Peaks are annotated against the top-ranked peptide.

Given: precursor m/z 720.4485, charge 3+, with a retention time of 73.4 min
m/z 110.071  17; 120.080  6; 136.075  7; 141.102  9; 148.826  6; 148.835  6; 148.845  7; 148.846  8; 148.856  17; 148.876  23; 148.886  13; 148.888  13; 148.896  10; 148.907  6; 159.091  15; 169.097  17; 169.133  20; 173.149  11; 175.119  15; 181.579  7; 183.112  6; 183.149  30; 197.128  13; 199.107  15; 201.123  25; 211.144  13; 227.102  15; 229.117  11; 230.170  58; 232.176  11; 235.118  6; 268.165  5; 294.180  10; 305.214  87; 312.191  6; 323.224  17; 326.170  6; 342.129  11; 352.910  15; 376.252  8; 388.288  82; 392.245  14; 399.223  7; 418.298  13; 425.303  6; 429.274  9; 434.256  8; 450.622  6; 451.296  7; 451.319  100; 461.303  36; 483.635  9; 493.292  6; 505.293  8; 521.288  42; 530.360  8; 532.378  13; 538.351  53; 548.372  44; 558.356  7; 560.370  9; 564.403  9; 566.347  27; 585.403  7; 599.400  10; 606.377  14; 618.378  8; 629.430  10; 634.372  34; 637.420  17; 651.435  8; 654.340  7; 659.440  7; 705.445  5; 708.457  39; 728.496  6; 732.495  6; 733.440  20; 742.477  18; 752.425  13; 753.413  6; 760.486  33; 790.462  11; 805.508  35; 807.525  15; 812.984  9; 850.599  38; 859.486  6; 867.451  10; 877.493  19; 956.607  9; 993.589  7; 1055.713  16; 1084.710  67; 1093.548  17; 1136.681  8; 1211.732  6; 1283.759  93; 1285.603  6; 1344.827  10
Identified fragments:
a2 201.123
b2 229.117
int(PAV) 268.165
int(PVP) 294.180
intact tag 305.214
int(PIT) 312.191
int(PITS) 399.223
b5(2+) 429.274
y1 451.319
y2 538.351
int(VK[TMTpro]P) 629.430
y3 637.420
y4 708.457
int(VVK[TMTpro]P) 728.496
a4 732.495
b4-H2O 742.477
b4 760.486
y5 805.508
b6 956.607
y7 993.589
Candidate: EVVK[TMTpro]PVPITSPAVSK[TMTpro], probability 0.99
Molecular formula: C87[13C]14H173N19[15N]4O27 | Calculated monoisotopic mass: 2158.3222 Da | Organism: Mus musculus | Observed mass: 2158.324 Da | Order taken from the database: E1-V2, V3-K4, P7-I8, T9-S10

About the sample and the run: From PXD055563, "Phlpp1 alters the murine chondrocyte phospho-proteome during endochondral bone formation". Source organism: Mus musculus. The peptides come from proteins digested with trypsin. Recorded on Orbitrap Fusion Lumos.